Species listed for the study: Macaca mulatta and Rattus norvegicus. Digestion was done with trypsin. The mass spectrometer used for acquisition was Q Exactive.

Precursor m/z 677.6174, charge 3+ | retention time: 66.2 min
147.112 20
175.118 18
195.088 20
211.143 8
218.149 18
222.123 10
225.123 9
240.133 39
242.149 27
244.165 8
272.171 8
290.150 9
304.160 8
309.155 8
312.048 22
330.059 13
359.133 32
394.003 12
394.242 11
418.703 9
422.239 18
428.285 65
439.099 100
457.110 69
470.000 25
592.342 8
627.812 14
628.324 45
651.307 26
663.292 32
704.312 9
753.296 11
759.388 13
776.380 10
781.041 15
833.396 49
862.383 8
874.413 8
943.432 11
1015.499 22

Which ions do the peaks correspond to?
147.11 [y1 +K] | 218.15 [y2 +A] | 428.29 [y4 +PL] | 759.39 [y7 +SED] | 874.41 [y8 +D] | 195.09 [b2 +GH] | 704.31 [b6] | 862.38 [b8 +GT] | 943.43 [y9-H3PO4] | 753.30 [b14-H3PO4++]

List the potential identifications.
GHKHEDGTQS[Phospho]DSEDPLAK
Reliability: good